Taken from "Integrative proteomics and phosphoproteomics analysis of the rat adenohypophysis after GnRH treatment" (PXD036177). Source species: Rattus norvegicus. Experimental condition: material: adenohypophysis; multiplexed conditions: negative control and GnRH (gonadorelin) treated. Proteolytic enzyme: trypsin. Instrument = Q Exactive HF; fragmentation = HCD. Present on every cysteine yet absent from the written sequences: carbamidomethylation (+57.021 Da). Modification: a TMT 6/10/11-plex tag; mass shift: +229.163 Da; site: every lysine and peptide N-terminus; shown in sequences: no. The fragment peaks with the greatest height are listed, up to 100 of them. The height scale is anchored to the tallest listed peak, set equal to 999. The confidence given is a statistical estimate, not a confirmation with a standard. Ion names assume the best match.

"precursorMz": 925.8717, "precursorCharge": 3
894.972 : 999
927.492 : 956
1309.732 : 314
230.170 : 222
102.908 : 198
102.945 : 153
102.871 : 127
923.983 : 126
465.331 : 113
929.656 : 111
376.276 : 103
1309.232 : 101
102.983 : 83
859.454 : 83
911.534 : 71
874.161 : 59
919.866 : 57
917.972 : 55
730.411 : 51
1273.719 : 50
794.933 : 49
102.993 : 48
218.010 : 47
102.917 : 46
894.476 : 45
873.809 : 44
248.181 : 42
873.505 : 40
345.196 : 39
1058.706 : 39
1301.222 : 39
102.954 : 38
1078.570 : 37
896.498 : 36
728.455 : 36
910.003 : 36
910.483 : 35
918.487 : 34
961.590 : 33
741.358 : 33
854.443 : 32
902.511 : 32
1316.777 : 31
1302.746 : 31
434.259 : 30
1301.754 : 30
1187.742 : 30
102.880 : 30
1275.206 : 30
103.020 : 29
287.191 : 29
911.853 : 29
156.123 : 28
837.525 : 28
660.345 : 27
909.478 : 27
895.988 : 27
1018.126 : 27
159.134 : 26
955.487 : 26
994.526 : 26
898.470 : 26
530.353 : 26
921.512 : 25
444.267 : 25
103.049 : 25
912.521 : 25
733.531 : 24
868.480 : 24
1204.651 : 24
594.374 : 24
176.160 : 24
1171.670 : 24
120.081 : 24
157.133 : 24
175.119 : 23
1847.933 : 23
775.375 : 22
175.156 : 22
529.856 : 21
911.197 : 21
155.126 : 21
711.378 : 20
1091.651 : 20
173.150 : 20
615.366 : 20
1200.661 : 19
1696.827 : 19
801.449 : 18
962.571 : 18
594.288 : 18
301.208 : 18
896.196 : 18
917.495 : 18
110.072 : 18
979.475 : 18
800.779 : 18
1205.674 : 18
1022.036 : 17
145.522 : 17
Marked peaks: 927.492 [a6+] | 230.170 [whole tag] | 923.983 [b11++] | 465.331 [y4++] | 929.656 [y4+] | 376.276 [y1+] | 859.454 [b10++] | 919.866 [precursor-H2O+++] | 730.411 [b8++] | 794.933 [b9++] | 1058.706 [y5+] | 961.590 [y10++] | 741.358 [b4+] | 854.443 [b5+] | 1316.777 [y7+] | 434.259 [b2+] | 1187.742 [y6+] | 287.191 [b1+] | 837.525 [y8++] | 1018.126 [y11++] | 955.487 [b6+] | 530.353 [y5++ isotope] | 733.531 [y2+] | 594.374 [y6++] | 1171.670 [y13++] | 120.081 [F immonium] | 529.856 [y5++] | 1091.651 [y12++] | 1200.661 [b14++] | 594.288 [b3+] | 1022.036 [b13++]
Proposed sequence: GFCFITFKEEEPVKK (99%)
Modifications: only the fixed ones; Monoisotopic mass: 2774.5852 Da; Mass error: +2.9 ppm; Share of listed intensity explained: 39%; Bond coverage: 13 of 14; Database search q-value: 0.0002